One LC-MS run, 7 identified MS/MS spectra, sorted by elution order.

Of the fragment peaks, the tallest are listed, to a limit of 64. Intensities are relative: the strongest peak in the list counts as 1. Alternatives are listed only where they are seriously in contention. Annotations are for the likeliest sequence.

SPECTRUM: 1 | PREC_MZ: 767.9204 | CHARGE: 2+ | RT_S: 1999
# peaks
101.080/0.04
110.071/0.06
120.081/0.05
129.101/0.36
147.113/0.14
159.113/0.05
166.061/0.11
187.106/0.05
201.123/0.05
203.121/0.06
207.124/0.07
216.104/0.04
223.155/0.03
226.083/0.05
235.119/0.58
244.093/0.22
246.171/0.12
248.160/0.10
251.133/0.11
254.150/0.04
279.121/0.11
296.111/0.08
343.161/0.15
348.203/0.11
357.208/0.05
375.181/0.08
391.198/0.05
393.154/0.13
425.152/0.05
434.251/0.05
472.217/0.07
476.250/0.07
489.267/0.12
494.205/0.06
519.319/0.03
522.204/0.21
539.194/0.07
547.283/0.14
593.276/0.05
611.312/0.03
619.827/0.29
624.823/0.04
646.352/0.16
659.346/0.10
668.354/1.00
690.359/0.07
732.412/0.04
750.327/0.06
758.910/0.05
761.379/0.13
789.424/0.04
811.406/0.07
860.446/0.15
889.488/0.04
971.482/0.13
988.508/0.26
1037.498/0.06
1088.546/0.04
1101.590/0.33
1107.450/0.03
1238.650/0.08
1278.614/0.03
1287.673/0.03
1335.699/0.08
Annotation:
147.113: y1
248.160: y2
547.283: y6
646.352: y7
761.379: y8
860.446: y9
988.508: y10
1101.590: y11
1238.650: y12
619.827: y12²⁺
1335.699: y13
668.354: y13²⁺
434.251: b4
889.488: b8
1287.673: b13
129.101: y1-H2O
971.482: y10-NH3
611.312: y12-NH3²⁺
659.346: y13-H2O²⁺
758.910: prec-H2O²⁺
207.124: int(PH-CO)
235.119: int(PH)
343.161: int(QVD)
348.203: int(PHI)
690.359: int(PHIQVD)
110.071: Imm-H
Call: AKPHIQVDVGGGQTK
Certainty: firm, 99%
Calculated mass: 1533.8263 Da
Error: -0.1 ppm
Species: Gallus gallus

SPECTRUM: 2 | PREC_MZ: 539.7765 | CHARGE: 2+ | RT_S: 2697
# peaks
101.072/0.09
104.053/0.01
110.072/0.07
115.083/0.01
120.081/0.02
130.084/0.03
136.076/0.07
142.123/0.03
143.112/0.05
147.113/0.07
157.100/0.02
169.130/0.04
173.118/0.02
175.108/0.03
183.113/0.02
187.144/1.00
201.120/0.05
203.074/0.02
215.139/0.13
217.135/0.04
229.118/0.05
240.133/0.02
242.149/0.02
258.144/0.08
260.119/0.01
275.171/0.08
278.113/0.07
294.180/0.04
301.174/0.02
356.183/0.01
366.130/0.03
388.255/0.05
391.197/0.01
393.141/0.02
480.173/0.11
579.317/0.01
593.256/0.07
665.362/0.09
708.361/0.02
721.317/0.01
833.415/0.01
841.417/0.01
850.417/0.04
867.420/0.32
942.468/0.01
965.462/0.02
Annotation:
147.113: y1
579.317: y5
708.361: y6
965.462: y9
229.118: b2
130.084: y1-NH3
833.415: y8-NH3
104.053: Imm-M
Call: LDAAETTMVK
Certainty: good, 90%
Calculated mass: 1077.5376 Da
Error: +0.8 ppm
Species: Gallus gallus

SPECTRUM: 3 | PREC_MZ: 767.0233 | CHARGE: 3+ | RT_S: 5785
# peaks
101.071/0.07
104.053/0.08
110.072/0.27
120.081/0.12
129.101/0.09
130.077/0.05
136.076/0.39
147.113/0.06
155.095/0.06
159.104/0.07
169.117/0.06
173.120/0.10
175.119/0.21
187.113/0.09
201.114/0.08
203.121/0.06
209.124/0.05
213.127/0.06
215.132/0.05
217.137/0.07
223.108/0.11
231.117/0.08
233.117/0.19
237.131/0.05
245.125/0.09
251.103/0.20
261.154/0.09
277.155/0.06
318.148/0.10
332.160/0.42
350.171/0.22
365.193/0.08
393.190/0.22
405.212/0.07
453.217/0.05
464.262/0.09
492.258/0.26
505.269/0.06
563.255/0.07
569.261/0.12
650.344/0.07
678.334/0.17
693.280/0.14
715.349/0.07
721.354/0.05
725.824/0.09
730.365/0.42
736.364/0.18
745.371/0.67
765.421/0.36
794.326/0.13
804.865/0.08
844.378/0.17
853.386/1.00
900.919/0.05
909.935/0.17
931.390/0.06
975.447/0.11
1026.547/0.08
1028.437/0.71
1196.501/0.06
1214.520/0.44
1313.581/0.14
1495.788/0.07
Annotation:
175.119: y1
693.280: y6
794.326: y7
931.390: y8
1028.437: y9
1214.520: y10
1313.581: y11
725.824: y12²⁺
804.865: y14²⁺
853.386: y15²⁺
909.935: y16²⁺
975.447: y17²⁺
251.103: b2
350.171: b3
1196.501: y10-H2O
844.378: y15-H2O²⁺
900.919: y16-H2O²⁺
332.160: b3-H2O
730.365: b7-H2O
223.108: a2
203.121: int(VM-CO)
231.117: int(VM)
318.148: int(SVM)
393.190: int(PGTH)
492.258: int(PGTHV)
678.334: int(PGTHVW)
104.053: Imm-M
110.072: Imm-H
136.076: Imm-Y
Call: YSVMLPGTHVWPHTGPTNC(mmts)R
Certainty: firm, 99%
Calculated mass: 2298.0496 Da
Error: -0.7 ppm
Species: Gallus gallus

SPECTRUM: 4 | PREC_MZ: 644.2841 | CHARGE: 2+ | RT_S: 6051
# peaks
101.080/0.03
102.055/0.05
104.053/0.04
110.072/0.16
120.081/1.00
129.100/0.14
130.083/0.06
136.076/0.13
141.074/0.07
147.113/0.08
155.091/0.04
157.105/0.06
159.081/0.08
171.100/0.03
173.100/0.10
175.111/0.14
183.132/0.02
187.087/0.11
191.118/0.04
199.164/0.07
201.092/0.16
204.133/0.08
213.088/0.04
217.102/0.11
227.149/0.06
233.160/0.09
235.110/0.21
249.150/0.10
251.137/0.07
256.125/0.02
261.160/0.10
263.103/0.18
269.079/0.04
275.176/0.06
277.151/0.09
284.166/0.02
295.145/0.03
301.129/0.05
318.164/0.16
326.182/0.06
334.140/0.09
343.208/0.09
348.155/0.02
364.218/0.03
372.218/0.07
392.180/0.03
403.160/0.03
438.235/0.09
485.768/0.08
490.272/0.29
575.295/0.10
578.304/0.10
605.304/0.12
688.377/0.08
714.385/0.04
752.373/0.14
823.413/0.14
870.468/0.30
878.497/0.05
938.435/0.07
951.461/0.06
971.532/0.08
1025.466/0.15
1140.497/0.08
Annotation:
343.208: y3
490.272: y4
605.304: y5
752.373: y6
823.413: y7
938.435: y8
1025.466: y9
1140.497: y10
263.103: b2
326.182: y3-NH3
235.110: a2
334.140: int(DAF)
120.081: Imm-F
Call: FDSDAFDFPAR
Certainty: firm, 99%
Calculated mass: 1286.5568 Da
Error: -2.4 ppm
Species: Gallus gallus

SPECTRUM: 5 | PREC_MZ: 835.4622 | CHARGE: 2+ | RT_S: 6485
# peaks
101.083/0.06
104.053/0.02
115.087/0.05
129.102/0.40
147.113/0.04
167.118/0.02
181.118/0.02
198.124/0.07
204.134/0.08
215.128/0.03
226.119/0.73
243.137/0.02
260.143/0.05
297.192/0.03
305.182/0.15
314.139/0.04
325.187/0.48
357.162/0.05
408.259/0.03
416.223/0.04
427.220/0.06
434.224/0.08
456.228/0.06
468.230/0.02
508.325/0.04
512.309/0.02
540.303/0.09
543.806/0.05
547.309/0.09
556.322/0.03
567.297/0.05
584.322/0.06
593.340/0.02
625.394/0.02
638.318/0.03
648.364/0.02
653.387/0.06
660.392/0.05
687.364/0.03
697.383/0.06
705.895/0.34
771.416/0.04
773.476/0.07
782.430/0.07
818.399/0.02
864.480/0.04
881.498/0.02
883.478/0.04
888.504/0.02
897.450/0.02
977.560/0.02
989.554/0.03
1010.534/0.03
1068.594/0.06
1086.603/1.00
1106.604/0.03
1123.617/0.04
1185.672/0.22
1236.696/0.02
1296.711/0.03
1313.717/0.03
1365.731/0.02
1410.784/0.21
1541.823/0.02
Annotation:
147.113: y1
204.134: y2
305.182: y3
434.224: y4
547.309: y5
660.392: y6
773.476: y7
888.504: y8
989.554: y9
1086.603: y10
543.806: y10²⁺
1185.672: y11
593.340: y11²⁺
1410.784: y13
705.895: y13²⁺
1541.823: y14
771.416: y14²⁺
260.143: b2
584.322: b5
782.430: b7
897.450: b8
1010.534: b9
1123.617: b10
1236.696: b11
129.102: y1-H2O
1068.594: y10-H2O
1296.711: y12-NH3
648.364: y12-H2O²⁺
697.383: y13-NH3²⁺
468.230: b4-NH3
567.297: b5-NH3
198.124: int(PQ-CO)
226.119: int(PQ)
325.187: int(PQV)
357.162: int(MPQ)
427.220: int(PTDL)
456.228: int(MPQV)
540.303: int(PTDLL)
638.318: int(PQVPTD)
653.387: int(PTDLLL)
104.053: Imm-M
Call: KMPQVPTDLLLETGK
Certainty: firm, 99%
Calculated mass: 1668.9120 Da
Error: -1.3 ppm
Species: Gallus gallus

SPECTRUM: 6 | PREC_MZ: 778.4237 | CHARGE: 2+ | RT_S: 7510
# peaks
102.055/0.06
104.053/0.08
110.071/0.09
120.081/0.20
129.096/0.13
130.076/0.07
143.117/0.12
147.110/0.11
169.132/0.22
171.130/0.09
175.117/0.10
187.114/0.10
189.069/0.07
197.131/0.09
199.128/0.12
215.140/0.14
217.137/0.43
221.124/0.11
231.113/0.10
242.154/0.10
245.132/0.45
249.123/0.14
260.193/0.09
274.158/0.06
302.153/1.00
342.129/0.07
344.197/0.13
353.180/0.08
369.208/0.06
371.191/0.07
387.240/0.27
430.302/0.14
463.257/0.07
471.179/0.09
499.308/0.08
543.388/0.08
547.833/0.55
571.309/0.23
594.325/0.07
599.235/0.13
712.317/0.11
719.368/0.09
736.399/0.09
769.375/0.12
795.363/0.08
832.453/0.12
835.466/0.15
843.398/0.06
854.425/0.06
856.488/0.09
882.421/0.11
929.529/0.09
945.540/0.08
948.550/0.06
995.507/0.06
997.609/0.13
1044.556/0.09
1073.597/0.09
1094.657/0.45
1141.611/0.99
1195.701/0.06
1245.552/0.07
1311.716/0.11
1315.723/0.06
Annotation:
430.302: y4
543.388: y5
929.529: y8
1044.556: y9
1141.611: y10
571.309: y10²⁺
1311.716: y12
245.132: b2
302.153: b3
217.137: a2
274.158: a3
342.129: int(PDE)
353.180: int(EQI-H2O)
371.191: int(EQI)
599.235: int(PDEEQ)
712.317: int(PDEEQI)
102.055: Imm-E
104.053: Imm-M
Call: IMGIPDEEQIGLLK
Certainty: firm, 99%
Calculated mass: 1554.8327 Da
Error: +0.1 ppm
Species: Gallus gallus

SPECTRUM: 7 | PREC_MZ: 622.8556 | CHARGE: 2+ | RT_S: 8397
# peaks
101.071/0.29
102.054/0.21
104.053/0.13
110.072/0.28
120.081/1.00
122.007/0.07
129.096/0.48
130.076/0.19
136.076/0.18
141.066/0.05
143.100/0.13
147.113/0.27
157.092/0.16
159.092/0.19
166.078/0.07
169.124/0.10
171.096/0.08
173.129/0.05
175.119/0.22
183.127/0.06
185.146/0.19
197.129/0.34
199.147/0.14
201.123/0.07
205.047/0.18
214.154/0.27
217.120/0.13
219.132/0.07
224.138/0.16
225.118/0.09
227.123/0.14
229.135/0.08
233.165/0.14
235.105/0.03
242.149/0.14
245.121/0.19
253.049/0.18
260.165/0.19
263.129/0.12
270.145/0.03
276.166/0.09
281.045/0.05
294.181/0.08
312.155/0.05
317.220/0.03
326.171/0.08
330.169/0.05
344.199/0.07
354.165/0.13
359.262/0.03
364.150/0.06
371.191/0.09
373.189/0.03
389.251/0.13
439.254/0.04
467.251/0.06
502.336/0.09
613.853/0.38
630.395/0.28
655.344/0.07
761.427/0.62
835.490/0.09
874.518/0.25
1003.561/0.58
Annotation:
175.119: y1
276.166: y2
389.251: y3
502.336: y4
630.395: y5
761.427: y6
874.518: y7
1003.561: y8
242.149: b2
371.191: b3
224.138: b2-H2O
354.165: b3-NH3
467.251: b4-NH3
101.071: a1
214.154: a2
613.853: prec-H2O²⁺
373.189: int(IMQ)
102.054: Imm-E
104.053: Imm-M
Call: QLEIMQILTR
Certainty: firm, 99%
Calculated mass: 1243.6958 Da
Error: +0.6 ppm
Species: Gallus gallus

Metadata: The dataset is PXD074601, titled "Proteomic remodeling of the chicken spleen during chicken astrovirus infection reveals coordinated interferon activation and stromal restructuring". Biological source: Gallus gallus. Recorded for this sample: strain: specific-pathogen-free White Leghorn; material: spleen; time: 4 days post-infection. The protease used was trypsin. Measured on Q Exactive.